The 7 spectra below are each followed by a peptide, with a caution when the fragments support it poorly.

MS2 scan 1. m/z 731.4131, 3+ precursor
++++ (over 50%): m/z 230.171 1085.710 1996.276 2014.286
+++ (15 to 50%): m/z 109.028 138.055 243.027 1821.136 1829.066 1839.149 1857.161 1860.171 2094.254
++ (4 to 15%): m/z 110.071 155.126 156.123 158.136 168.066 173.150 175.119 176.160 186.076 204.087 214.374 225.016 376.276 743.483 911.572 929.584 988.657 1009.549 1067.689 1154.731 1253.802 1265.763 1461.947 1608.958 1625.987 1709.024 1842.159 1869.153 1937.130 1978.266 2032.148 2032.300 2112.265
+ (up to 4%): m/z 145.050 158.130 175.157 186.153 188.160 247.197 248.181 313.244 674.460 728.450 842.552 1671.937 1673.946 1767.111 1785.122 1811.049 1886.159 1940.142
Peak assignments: 230.17 = intact tag; 376.28 = y1+; 674.46 = b2+; 743.48 = b3-H3PO4+; 842.55 = b4-H3PO4+; 988.66 = y5+; 1009.55 = b5-H3PO4+; 1067.69 = y6-H2O+; 1085.71 = y6+; 1154.73 = y7-H3PO4+; 1253.80 = y8-H3PO4+
Top hit: [TMT6plex]-SK[TMT6plex]S[Phospho]VS[Phospho]PPK[TMT6plex]SAK[TMT6plex]
ID confidence: 90%
Could also be: [TMT6plex]-S[Phospho]K[TMT6plex]SVS[Phospho]PPK[TMT6plex]SAK[TMT6plex] 5%
The doubt is over which residue is modified.
Mods: a TMT 6/10/11-plex tag on the N-terminus, a TMT 6/10/11-plex tag on K2, phosphorylation on S3, phosphorylation on S5, a TMT 6/10/11-plex tag on K8 and a TMT 6/10/11-plex tag on K11 | Mass error: -0.7 ppm | Intensity explained: 23%

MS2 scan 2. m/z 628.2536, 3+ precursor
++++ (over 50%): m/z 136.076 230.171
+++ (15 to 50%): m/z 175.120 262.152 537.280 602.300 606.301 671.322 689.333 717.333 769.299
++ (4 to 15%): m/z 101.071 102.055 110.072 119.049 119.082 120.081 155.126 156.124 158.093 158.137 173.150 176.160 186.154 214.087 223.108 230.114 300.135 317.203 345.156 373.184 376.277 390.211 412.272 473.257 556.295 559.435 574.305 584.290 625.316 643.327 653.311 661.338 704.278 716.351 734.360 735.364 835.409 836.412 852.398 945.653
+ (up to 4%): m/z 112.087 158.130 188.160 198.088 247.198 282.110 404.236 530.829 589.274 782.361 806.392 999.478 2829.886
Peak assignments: 101.07 = immonium Q; 102.06 = immonium E; 112.09 = immonium R-NH3; 120.08 = immonium F; 136.08 = immonium Y; 158.09 = y1-NH3+; 175.12 = y1+; 230.11 = int. TQ; 230.17 = intact tag; 262.15 = y2+; 317.20 = b1+; 373.18 = y3-NH3+; 390.21 = y3+; 404.24 = b2+; 473.26 = b3-H3PO4+; 537.28 = y4+; 602.30 = b4-H3PO4+; 606.30 = y5-H3PO4+; 689.33 = b5-H3PO4+; 704.28 = y5+; 734.36 = y6-H3PO4+; 769.30 = b5-H2O+; 835.41 = y7-H3PO4+; 852.40 = b6-H3PO4+
Top hit: [TMT6plex]-SSS[Phospho]ESYTQS[Phospho]FQSR
ID confidence: 90%
Mods: a TMT 6/10/11-plex tag on the N-terminus, phosphorylation on S3 and phosphorylation on S9 | Mass error: +0.2 ppm | Intensity explained: 59%

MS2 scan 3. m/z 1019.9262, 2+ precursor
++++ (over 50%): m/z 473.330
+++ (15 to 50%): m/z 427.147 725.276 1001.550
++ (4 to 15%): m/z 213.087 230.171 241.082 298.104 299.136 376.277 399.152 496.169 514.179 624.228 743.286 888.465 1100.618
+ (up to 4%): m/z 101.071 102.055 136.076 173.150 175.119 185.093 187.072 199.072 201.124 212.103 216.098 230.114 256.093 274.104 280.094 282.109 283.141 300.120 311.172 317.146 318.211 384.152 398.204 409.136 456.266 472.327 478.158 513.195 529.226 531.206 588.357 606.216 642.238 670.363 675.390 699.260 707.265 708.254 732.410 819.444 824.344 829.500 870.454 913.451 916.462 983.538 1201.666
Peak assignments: 101.07 = immonium Q; 102.06 = immonium E; 185.09 = int. DP-CO; 187.07 = int. EG; 201.12 = int. TV; 212.10 = int. QT-H2O; 213.09 = int. DP; 216.10 = int. SQ; 230.11 = int. QT; 230.17 = intact tag; 241.08 = b2-H3PO4+; 256.09 = int. GES-H2O; 274.10 = int. GES; 282.11 = int. SDP-H2O; 298.10 = b3-H3PO4+; 299.14 = int. SQT-H2O; 300.12 = int. SDP; 317.15 = int. SQT; 376.28 = y1+; 427.15 = b4-H3PO4+; 473.33 = y2+; 514.18 = b5-H3PO4+; 588.36 = y3+; 642.24 = b6-H3PO4+; 675.39 = y4+; 732.41 = y5+; 743.29 = b7-H3PO4+; 819.44 = y6+; 888.47 = y7-H3PO4+; 1001.55 = y8-H3PO4+; 1100.62 = y9-H3PO4+; 1201.67 = y10-H3PO4+
Top hit: [Acetyl]-S[Phospho]EGESQTVLS[Phospho]SGSDPK[TMT6plex]
ID confidence: 95%
Mods: acetylation on the N-terminus, phosphorylation on S1, phosphorylation on S10 and a TMT 6/10/11-plex tag on K16 | Mass error: -0.3 ppm | Intensity explained: 76%

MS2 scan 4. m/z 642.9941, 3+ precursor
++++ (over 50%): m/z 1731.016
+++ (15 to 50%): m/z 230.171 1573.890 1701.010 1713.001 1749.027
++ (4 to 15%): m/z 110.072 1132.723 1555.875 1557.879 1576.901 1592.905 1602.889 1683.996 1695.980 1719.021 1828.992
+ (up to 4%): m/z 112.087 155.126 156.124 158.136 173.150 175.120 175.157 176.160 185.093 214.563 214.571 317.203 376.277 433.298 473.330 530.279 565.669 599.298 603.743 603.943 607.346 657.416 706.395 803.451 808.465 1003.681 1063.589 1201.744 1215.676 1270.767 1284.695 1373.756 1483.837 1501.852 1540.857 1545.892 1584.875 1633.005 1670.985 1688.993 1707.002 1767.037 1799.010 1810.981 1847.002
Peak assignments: 112.09 = immonium R-NH3; 230.17 = intact tag; 317.20 = b1+; 376.28 = y1+; 530.28 = b4-H3PO4+; 1003.68 = y4+; 1132.72 = y5+; 1201.74 = y6-H3PO4+
Top hit: [TMT6plex]-SGSS[Phospho]S[Phospho]ERK[TMT6plex]NK[TMT6plex]
ID confidence: 40%
Could also be: [TMT6plex]-SGS[Phospho]SS[Phospho]ERK[TMT6plex]NK[TMT6plex] 40%; [TMT6plex]-S[Phospho]GSSS[Phospho]ERK[TMT6plex]NK[TMT6plex] 5%
The doubt is over which residue is modified.

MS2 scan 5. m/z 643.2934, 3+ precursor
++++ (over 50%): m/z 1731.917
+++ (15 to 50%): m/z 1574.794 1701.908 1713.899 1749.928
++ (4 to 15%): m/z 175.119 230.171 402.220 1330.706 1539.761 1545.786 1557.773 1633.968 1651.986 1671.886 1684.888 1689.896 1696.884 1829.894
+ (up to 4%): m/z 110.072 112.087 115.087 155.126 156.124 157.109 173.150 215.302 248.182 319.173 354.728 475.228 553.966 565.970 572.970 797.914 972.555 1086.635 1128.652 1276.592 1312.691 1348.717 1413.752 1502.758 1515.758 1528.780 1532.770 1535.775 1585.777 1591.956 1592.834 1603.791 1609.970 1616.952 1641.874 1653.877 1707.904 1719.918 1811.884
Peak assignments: 112.09 = immonium R-NH3; 157.11 = y1-H2O+; 175.12 = y1+; 230.17 = intact tag; 319.17 = y3+; 402.22 = b2+; 475.23 = y5-H3PO4+; 972.56 = b6-H3PO4+; 1128.65 = b7-H3PO4+
Top hit: [TMT6plex]-GDS[Phospho]K[TMT6plex]GSRESS[Phospho]GSR
ID confidence: 20%
Could also be: [TMT6plex]-GDSK[TMT6plex]GS[Phospho]RESS[Phospho]GSR 20%; [TMT6plex]-GDSK[TMT6plex]GS[Phospho]RES[Phospho]SGSR 20%; [TMT6plex]-GDS[Phospho]K[TMT6plex]GSRES[Phospho]SGSR 20%
The doubt is over which residue is modified.

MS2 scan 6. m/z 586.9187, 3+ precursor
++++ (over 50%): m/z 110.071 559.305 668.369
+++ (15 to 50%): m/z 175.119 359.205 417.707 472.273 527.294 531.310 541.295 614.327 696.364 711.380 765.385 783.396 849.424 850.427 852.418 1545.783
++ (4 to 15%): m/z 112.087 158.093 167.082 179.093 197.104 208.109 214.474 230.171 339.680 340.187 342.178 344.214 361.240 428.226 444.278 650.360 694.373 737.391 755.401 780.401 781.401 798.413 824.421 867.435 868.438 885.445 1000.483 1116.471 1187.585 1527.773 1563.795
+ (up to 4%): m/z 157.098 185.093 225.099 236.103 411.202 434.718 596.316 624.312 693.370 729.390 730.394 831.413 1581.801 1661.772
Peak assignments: 110.07 = immonium H; 112.09 = immonium R-NH3; 157.10 = int. PS-CO; 158.09 = y1-NH3+; 167.08 = int. PS-H2O; 175.12 = y1+; 185.09 = int. PS; 197.10 = int. SH-CO; 225.10 = int. SH; 230.17 = intact tag; 339.68 = b4-H2O++; 342.18 = y3-NH3+; 344.21 = b1+; 359.21 = y3+; 428.23 = y4-H3PO4+; 444.28 = a2+; 472.27 = b2+; 527.29 = y5-H3PO4+; 531.31 = a3+; 541.30 = b3-H2O+; 559.31 = b3+; 614.33 = y6-H3PO4+; 668.37 = a4+; 696.36 = b4+; 711.38 = y7-H3PO4+; 755.40 = a5+; 765.39 = b5-H2O+; 783.40 = b5+; 852.42 = b6-H3PO4+; 1116.47 = b8-H2O+
Top hit: [TMT6plex]-NQSHSS[Phospho]PSVS[Phospho]PSR
ID confidence: 60%
Could also be: [TMT6plex]-NQSHS[Phospho]SPSVS[Phospho]PSR 25%; [TMT6plex]-NQS[Phospho]HSSPSVS[Phospho]PSR 10%
The doubt is over which residue is modified.

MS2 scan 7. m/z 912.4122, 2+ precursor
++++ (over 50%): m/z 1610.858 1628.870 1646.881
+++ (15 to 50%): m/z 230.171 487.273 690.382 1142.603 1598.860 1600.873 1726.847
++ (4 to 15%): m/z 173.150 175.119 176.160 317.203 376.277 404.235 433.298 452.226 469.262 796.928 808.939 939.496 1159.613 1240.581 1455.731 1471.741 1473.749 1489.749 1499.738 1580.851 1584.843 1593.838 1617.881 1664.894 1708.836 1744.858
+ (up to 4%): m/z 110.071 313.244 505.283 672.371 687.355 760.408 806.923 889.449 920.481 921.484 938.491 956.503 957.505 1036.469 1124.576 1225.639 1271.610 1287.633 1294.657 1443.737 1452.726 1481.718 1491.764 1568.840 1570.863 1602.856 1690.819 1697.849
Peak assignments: 230.17 = intact tag; 317.20 = b1+; 376.28 = y1+; 404.24 = b2+; 433.30 = y2+; 487.27 = b3-H3PO4+; 672.37 = y4-H2O+; 690.38 = y4+; 1036.47 = b7-H3PO4+
Top hit: [TMT6plex]-SST[Phospho]PRES[Phospho]PC[Carbamidomethyl]GK[TMT6plex]
ID confidence: 90%
Mods: a TMT 6/10/11-plex tag on the N-terminus, phosphorylation on T3, phosphorylation on S7, carbamidomethylation on C9 and a TMT 6/10/11-plex tag on K11 | Mass error: +0.4 ppm | Intensity explained: 20%

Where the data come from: Derived from Homo sapiens. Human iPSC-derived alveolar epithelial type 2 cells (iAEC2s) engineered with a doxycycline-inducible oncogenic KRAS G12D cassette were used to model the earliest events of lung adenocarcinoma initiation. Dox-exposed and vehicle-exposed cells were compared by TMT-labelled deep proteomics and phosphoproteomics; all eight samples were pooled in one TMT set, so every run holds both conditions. The proteins had been digested by trypsin. Mass spectrometer used: Q Exactive HF-X. Note that fragments of known charge are reported as if singly charged.